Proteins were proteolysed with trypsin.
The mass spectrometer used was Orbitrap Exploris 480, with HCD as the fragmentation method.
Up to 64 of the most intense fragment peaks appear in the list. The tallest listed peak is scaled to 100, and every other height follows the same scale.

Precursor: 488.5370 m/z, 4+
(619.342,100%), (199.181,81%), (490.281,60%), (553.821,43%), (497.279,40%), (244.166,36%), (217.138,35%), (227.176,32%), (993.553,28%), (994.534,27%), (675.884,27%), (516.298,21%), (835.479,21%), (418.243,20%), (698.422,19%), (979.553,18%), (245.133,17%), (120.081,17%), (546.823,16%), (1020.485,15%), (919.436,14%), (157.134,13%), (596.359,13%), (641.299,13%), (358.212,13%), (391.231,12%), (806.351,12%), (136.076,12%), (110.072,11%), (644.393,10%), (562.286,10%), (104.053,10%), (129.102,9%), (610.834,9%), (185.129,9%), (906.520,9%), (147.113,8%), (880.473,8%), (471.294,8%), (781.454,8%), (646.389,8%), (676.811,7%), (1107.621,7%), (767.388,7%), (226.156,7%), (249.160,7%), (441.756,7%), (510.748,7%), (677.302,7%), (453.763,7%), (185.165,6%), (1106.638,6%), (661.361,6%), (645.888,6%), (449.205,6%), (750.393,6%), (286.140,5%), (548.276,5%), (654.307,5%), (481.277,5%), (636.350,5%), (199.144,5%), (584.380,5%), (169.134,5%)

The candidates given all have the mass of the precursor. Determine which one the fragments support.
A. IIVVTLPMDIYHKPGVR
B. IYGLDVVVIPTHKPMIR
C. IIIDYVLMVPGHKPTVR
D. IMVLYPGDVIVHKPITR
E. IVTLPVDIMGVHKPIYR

B, which is IYGLDVVVIPTHKPMIR. Matched fragment ions of the b and y series: 1 for A, 12 for B, 1 for C, 1 for D and 0 for E.

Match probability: 99%
Assigned peaks: y4 (516.298); y5 (644.393); y6 (781.454); y6++ (391.231); y7++ (441.756); y8 (979.553); y8++ (490.281); y9++ (546.823); y10++ (596.359); y11++ (645.888); b5 (562.286); b6 (661.361); y8-H2O++ (481.277); a2 (249.160); internal GLD (286.140); internal YGLD (449.205); Imm-M (104.053); Imm-H (110.072); Imm-Y (136.076); y11++ 13C (646.389)
Probably mixed in: LLMLSAHNILNPK (3+), giving y1 (147.113); b2 (227.176); y2 (244.166); y3 (358.212); y4 (471.294); y5 (584.380); y6 (698.422); y7 (835.479); b8 (880.473); y8 (906.520); b9 (993.553); b10 (1106.638)